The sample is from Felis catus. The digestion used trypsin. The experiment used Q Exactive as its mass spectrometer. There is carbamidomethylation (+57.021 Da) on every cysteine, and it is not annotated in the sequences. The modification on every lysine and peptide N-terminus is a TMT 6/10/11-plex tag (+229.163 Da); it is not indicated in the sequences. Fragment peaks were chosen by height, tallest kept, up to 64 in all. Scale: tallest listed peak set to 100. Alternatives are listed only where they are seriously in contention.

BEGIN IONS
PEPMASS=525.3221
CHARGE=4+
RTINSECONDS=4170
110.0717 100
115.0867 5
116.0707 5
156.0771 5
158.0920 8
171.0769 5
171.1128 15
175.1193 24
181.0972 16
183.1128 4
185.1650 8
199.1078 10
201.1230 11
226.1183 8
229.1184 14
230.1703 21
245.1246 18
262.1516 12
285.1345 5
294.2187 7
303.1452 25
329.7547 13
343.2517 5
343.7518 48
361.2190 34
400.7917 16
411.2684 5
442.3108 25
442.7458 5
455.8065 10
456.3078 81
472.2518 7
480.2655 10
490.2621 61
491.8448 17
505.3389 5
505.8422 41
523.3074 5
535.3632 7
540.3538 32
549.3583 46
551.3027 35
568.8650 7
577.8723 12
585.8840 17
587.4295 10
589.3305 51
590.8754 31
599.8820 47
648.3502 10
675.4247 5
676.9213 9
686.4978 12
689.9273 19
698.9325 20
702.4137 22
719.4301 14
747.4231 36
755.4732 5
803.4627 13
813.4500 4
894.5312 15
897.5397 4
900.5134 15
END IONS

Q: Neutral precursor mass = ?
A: Applying (m/z − 1.00728) × 4 yields 2097.259 Da.

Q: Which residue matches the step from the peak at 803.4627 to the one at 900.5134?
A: Between the peaks lies a gap of 97.0507, matching proline (P), for which the residue mass is 97.0528.

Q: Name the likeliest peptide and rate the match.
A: KVPQVSTPTLVEVSR - very high

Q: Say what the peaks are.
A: [(456.3078, "b4²⁺"), (490.2621, "y4"), (589.3305, "y5"), (343.7518, "b2²⁺"), (599.8820, "b7²⁺"), (549.3583, "b6²⁺"), (505.8422, "b5²⁺"), (747.4231, "y14-H2O²⁺"), (361.2190, "y3"), (540.3538, "b6-H2O²⁺"), (590.8754, "b7-H2O²⁺"), (175.1193, "y1"), (702.4137, "y6"), (230.1703, "intact tag"), (698.9325, "b9²⁺"), (689.9273, "b9-H2O²⁺"), (245.1246, "y2-NH3"), (181.0972, "internal-TP-H2O"), (900.5134, "y8"), (171.1128, "internal-TP-CO"), (229.1184, "internal-VE"), (803.4627, "y7"), (686.4978, "b2"), (262.1516, "y2"), (201.1230, "internal-VE-CO"), (199.1078, "internal-TP"), (587.4295, "b1"), (158.0920, "y1-NH3"), (226.1183, "internal-PQ"), (294.2187, "b1²⁺"), (472.2518, "y4-H2O"), (755.4732, "b10²⁺")]

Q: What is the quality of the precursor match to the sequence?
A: Calc. m/z 525.3214, error +1.4 ppm.

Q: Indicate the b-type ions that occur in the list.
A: b1, b2, b4, b5, b6, b7, b9 and b10.

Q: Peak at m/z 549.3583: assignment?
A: The identity of the m/z 549.3583 peak is b6²⁺: the first 6 residues (KVPQVS), charge 2+.

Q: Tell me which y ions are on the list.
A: y1, y2, y3, y4, y5, y6, y7 and y8.